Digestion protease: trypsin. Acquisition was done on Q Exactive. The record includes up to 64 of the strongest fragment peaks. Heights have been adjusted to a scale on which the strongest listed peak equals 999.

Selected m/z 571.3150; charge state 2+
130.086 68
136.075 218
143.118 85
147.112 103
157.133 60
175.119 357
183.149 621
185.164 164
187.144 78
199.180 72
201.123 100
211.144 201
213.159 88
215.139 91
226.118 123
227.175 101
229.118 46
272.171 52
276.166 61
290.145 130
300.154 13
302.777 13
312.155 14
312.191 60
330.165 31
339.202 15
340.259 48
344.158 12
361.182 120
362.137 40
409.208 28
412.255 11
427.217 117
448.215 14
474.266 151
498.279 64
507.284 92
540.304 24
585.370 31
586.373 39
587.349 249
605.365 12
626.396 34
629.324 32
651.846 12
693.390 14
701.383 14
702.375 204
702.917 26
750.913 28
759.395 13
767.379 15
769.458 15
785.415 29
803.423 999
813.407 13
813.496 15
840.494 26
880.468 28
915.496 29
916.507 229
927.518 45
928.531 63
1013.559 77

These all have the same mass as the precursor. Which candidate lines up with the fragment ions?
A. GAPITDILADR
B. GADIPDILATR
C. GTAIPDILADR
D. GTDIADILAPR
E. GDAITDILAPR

Choice A (GAPITDILADR).

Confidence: 99%
Assigned peaks: {"175.119": "y1", "183.149": "int. PI-CO", "187.144": "int. IT-CO", "199.180": "int. IL-CO", "201.123": "int. DI-CO", "211.144": "int. PI", "215.139": "int. IT", "226.118": "b3", "227.175": "int. IL", "229.118": "int. DI", "290.145": "y2", "300.154": "int. LAD", "312.155": "int. ITD-H2O", "312.191": "int. PIT", "330.165": "int. ITD", "339.202": "b4", "344.158": "y3-NH3", "361.182": "y3", "427.217": "int. PITD", "474.266": "y4", "498.279": "y9-H2O++", "507.284": "y9++", "540.304": "int. PITDI", "587.349": "y5", "702.375": "y6", "785.415": "y7-H2O", "803.423": "y7", "916.507": "y8", "1013.559": "y9"}